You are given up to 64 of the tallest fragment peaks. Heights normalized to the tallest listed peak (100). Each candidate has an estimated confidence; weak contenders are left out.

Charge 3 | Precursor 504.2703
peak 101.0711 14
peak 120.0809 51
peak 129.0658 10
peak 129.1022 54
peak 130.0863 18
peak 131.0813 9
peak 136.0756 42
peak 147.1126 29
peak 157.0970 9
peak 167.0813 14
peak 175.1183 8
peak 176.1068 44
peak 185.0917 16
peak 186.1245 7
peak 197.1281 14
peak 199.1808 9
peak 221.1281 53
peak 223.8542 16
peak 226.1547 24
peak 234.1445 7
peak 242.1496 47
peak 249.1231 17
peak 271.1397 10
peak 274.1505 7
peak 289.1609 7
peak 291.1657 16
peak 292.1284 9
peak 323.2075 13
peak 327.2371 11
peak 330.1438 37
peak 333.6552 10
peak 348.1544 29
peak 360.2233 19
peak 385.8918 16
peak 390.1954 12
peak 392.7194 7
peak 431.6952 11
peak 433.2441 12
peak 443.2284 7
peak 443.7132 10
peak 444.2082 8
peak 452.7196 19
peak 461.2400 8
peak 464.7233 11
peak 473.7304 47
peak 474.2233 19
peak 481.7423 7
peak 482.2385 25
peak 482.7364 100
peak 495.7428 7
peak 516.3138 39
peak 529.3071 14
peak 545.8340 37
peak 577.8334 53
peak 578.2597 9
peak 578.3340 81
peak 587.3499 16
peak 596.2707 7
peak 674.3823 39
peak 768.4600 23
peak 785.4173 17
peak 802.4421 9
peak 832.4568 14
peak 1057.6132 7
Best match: FTPSYIQSAGVNVK (prob. 0.99)
Monoisotopic mass: 1509.7827 Da | Share of listed intensity explained: 38% | Backbone bonds with an ion: 8 of 13 | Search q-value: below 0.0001 | Source protein: Phosphoenolpyruvate/phosphate translocator 1, chloroplastic (PPT1, Q8RXN3) | Position in protein: 309-322 | Neutral mass: 1509.789 Da | Stretches of unproven order: F1-T2, P3-Y5, G10-V11, N12-V13
Fragment annotation:
  147.1126 y(1) +K
  360.2233 y(3) +NV
  516.3138 y(5) +GV
  587.3499 y(6) +A
  674.3823 y(7) +S
  802.4421 y(8) +Q
  249.1231 b(2) +FT
  596.2707 b(5) +PSY
  129.1022 y(1)-H2O
  130.0863 y(1)-NH3
  785.4173 y(8)-NH3
  392.7194 y(8)-H2O(2+)
  578.2597 b(5)-H2O
  221.1281 a(2)
  271.1397 GVN internal
  330.1438 PSY-H2O internal
  348.1544 PSY internal
  461.2400 PSYI internal
  101.0711 imm(Q)
  120.0809 imm(F)
  136.0756 imm(Y)
Probably co-isolated: AGLIPPKPM(ox)VVVGSK (3+), giving b(2) 129.0658, y(2) 234.1445, b(3) 242.1496, y(3) 291.1657, y(8) 832.4568, y(10) 1057.6132

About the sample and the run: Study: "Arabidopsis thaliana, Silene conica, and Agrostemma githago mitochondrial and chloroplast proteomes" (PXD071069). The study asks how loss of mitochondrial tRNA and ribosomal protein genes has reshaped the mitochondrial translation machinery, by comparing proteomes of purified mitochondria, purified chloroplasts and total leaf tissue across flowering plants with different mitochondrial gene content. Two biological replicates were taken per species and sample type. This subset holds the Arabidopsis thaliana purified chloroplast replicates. Experimental condition: organism: Arabidopsis thaliana; strain: Col-0; material: purified chloroplasts from rosette leaves; time: about 9 weeks after sowing; medium: potting mix, short day (10 h light); extract: PreOmics iST lysis, S-trap tryptic digest. Digested with trypsin. MS instrument: Q Exactive HF | fragmentation: HCD.